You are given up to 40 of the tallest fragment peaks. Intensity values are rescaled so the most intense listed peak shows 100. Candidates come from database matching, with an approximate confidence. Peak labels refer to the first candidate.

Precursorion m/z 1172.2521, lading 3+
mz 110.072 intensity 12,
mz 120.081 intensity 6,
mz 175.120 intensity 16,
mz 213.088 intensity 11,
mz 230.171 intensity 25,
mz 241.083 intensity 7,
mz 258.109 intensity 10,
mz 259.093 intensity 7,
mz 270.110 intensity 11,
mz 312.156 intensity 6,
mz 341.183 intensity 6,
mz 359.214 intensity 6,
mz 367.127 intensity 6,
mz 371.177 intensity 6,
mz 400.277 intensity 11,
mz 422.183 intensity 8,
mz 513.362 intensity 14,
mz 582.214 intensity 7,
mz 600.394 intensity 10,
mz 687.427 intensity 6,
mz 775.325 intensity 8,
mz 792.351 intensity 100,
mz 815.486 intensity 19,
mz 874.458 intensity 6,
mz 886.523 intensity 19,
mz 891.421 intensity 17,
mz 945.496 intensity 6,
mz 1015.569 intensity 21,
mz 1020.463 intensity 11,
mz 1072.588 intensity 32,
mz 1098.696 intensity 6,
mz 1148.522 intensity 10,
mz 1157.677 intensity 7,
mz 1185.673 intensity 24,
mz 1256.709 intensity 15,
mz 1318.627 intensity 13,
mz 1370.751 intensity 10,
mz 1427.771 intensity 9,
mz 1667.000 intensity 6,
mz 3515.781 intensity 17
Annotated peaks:
| m/z | ion |
|---|---|
| 175.120 | y_1 +R |
| 422.183 | y_3 +SC(cam) |
| 582.214 | y_4 +C(cam) |
| 792.351 | y_6 +PL |
| 891.421 | y_7 +V |
| 1020.463 | y_8 +E |
| 1148.522 | y_9 +Q |
| 1318.627 | y_11 +GL |
| 400.277 | b_2 +(tmt)-GI |
| 513.362 | b_3 +L |
| 600.394 | b_4 +S |
| 687.427 | b_5 +S |
| 815.486 | b_6 +Q |
| 886.523 | b_7 +A |
| 1015.569 | b_8 +E |
| 1072.588 | b_9 +G |
| 1185.673 | b_10 +L |
| 1256.709 | b_11 +A |
| 1370.751 | b_12 +N |
| 1427.771 | b_13 +G |
| 775.325 | y_6-NH3 |
| 1157.677 | a_10 |
| 213.088 | internal PD |
| 258.109 | internal QE |
| 270.110 | internal GPD |
| 312.156 | internal PDV |
| 371.177 | internal PLC(cam) |
| 230.171 | intact tag |
Rank 1: (tmt)-GILSSQAEGLANGPDVLETDGLQEVPLC(cam)SC(cam)R
Confidence: very high
Modified residues: a TMT 6/10/11-plex tag on the N-terminus, carbamidomethylation on C28 and carbamidomethylation on C30 | Chemical formula: C144[13C]4H245N40[15N]O53S2 | Error: +1.8 ppm | Intensity explained: 83% | Protein's organism: Homo sapiens | Neutral mass: 3513.734 Da | Residues whose order the peaks leave open: G1-I2, P14-D20, G21-L22, P26-L27, S29-C30

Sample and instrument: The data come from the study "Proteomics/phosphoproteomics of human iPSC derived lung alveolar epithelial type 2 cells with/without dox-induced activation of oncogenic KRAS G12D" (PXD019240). Sample from Homo sapiens. Recorded for this sample: strain: iPSC line with NKX2-1 GFP and SFTPC tdTomato reporters; material: iPSC-derived alveolar epithelial type 2 cells; genotype: doxycycline-inducible KRAS G12D in AAVS1; extract: whole proteome; tmt mix: doxycycline vs vehicle. Protein cleavage by trypsin. The experiment used Q Exactive HF-X as its mass spectrometer. The software merged each recognised isotope cluster into one peak at charge 1.